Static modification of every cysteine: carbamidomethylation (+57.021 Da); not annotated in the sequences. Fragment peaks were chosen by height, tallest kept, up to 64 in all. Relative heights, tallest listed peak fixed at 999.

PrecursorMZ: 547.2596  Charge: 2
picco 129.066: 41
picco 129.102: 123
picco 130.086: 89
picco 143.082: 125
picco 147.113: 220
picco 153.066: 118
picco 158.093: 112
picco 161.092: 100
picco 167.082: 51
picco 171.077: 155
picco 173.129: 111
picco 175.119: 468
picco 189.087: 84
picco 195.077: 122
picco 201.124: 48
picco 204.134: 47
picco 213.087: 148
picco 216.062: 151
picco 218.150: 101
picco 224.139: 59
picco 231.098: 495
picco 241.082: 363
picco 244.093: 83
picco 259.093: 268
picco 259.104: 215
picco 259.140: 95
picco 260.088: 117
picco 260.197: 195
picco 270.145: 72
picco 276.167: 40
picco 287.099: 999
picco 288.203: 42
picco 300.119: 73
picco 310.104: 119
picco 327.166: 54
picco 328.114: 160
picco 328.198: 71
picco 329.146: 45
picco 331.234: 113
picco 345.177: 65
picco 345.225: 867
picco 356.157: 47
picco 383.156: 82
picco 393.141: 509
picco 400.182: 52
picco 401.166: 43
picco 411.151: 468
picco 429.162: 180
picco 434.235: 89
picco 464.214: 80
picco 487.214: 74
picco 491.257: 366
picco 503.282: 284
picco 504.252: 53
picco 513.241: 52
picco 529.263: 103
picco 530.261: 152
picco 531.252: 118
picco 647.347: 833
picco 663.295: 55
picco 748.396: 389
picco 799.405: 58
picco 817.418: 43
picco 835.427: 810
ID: Q[Deamidated]ESTVGGGTTR
Probability: 99%
Next best: none in contention
Mods: deamidation on Q1 | Error: -0.1 ppm | Protein match: Collagen alpha-1(XIV) chain (COL14A1, Q05707) | Location: 961-971 | Species: Homo sapiens
Matched peaks:
158.093 → y(1)-NH3
161.092 → int. ST-CO
171.077 → int. ST-H2O
173.129 → int. TV-CO
175.119 → y(1)
189.087 → int. ST
201.124 → int. TV
231.098 → a(2)
241.082 → b(2)-H2O
259.093 → b(2)
259.140 → y(2)-NH3
276.167 → y(2)
328.114 → b(3)-H2O
345.177 → int. STVG
429.162 → b(4)-H2O
434.235 → y(4)
491.257 → y(5)
531.252 → y(6)-NH3
647.347 → y(7)
748.396 → y(8)
817.418 → y(9)-H2O
835.427 → y(9)

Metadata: Taxon: Homo sapiens. Recorded for this sample: clinical group: histologically normal; time: fetal; material: placenta; extract: basic reversed-phase peptide fractionation; method: basic reversed-phase fractionation, LTQ Orbitrap Elite; fraction: 21. Peptides were produced with trypsin as the protease. Spectra were acquired by HCD fragmentation.